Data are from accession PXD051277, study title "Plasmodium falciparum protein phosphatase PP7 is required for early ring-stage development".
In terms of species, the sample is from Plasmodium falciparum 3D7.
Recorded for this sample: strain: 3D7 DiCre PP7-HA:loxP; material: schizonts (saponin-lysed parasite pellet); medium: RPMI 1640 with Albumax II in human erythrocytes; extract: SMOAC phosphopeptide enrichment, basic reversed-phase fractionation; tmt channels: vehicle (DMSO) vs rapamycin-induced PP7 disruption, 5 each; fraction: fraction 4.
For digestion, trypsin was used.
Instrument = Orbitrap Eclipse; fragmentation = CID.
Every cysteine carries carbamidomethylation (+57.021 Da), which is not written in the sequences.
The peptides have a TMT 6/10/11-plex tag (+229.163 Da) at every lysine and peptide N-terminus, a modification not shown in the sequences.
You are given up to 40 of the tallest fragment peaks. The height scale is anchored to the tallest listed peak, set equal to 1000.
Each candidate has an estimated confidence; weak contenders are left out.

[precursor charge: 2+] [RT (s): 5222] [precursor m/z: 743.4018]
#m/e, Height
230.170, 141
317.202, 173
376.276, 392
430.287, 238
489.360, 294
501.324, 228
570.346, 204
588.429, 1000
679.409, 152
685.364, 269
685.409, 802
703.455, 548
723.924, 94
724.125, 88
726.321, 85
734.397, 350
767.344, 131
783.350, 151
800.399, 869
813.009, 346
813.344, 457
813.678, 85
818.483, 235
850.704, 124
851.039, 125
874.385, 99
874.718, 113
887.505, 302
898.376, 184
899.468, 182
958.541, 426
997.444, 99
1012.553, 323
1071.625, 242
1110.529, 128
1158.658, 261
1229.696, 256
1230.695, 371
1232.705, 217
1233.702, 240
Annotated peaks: y1 376.28, y2 489.36, y3 588.43, y4 703.46, y5 818.48, b1 317.20, b2 430.29, b3 501.32, b5 783.35, b6 898.38, b7 997.44, b8 1110.53, y6-98 887.51, y7-98 958.54, y8-98 1071.63, b4-98 570.35, b6-98 800.40, b7-98 899.47, b8-98 1012.55, precursor-18^2+ 734.40, intact tag 230.17
Peptide call: SLAS[Phospho]DDVLK, near certain
Chemical formula: C56[13C]8H111N12[15N]2O23P
Monoisotopic mass: 1484.7893 Da
Share of listed intensity explained: 61%
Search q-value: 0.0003
Taxon: Plasmodium falciparum
Residues whose order the peaks leave open: none